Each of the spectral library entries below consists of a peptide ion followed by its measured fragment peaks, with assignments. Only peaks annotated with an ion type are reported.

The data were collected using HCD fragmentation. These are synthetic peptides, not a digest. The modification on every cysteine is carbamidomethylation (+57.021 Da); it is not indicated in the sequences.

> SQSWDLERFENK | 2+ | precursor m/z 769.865
129.102 18 y1-H2O
147.113 17 y1
199.071 10 b2-NH3
216.098 79 b2
244.129 10 y2-NH3
261.156 68 y2
285.119 9 b3-H2O
303.130 31 b3
389.146 7 SWD internal
390.197 8 y3
471.199 10 b4-H2O
537.267 13 y4
604.237 18 b5
618.803 19 y9^2+
662.320 84 y10^2+
693.368 30 y5
696.818 7 b11^2+
717.837 8 y11-NH3^2+
726.346 9 y11^2+
760.861 75 parent-H2O^2+
761.357 100 parent-NH3^2+
822.412 22 y6
935.495 36 y7
1002.462 17 b8
1033.496 11 y8-NH3
1050.523 38 y8
1149.535 11 b9
1219.565 6 y9-NH3
1236.598 24 y9
1278.576 59 b10
1306.607 15 y10-NH3
1323.634 62 y10
1392.621 20 b11
Estimated confidence: 99%

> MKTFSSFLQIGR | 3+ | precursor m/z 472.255
120.081 49 immonium F
175.119 7 y1
207.112 5 FS-CO internal
221.128 7 TF-CO internal
232.140 40 y2
235.107 5 FS internal
237.145 9 y4^2+
242.150 11 LQ internal
249.123 5 TF internal
260.142 7 b2
285.174 6 y5-NH3^2+
293.687 20 y5^2+
345.224 100 y3
367.221 5 y6^2+
406.194 7 b7-H2O^2+
415.199 5 b7^2+
455.272 13 y4-H2O
456.255 30 y4-NH3
462.735 5 b8-H2O^2+
569.342 6 y5-NH3
586.367 72 y5
595.291 5 b5
642.357 8 y11^2+
664.312 11 b6-H2O
682.322 22 b6
733.435 10 y6
811.378 15 b7-H2O
829.391 68 b7
942.475 12 b8
1070.532 7 b9
Estimated confidence: 99%